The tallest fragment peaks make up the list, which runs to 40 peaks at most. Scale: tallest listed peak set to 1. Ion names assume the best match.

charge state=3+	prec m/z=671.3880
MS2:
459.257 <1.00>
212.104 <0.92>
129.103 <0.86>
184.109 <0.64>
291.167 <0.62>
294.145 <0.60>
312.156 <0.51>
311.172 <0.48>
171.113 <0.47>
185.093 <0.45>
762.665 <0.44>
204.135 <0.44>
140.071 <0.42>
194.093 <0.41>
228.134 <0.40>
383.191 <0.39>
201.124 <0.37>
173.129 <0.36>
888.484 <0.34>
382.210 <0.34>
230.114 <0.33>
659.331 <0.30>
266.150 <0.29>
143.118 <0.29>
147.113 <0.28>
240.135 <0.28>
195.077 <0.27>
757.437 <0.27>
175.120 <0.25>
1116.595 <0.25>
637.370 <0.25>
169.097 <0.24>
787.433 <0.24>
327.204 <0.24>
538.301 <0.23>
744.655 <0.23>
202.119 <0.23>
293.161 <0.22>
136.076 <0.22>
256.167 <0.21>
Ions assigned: 129.10 [y1-H2O], 143.12 [internal VA-CO], 147.11 [y1], 169.10 [internal PA], 171.11 [internal VA], 173.13 [internal TV-CO], 201.12 [internal TV], 202.12 [a2], 204.14 [y2], 212.10 [b2-H2O], 228.13 [internal AVG], 230.11 [b2], 256.17 [internal VGV], 291.17 [y3], 311.17 [b3-H2O], 312.16 [b3-NH3], 327.20 [internal VAVG], 382.21 [b4-H2O], 383.19 [b4-NH3], 459.26 [y5], 538.30 [b6-H2O], 637.37 [b7-H2O], 659.33 [y7], 757.44 [y15++], 787.43 [y8], 888.48 [y9], 1116.60 [y11]
Assignment: QTVAVGVIKEVTKAEPASGK
Chance of being right: 0.99
Molecular formula: C88H154N24O29
Intensity explained: 70%
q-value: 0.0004
From protein: Elongation factor 1-alpha (EF1-alpha, Q6BD10)
Organism: Mytilus galloprovincialis
Order not shown by the fragments: Q1-T2, V3-V5, G6-K9, E10-V11, A14-E15, P16-A17

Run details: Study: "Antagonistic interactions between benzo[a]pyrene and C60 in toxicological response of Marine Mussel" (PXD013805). The sample analysed here came from Mytilus galloprovincialis. The sample: material: digestive gland. Protein cleavage by trypsin. Acquisition instrument: LTQ Orbitrap Velos.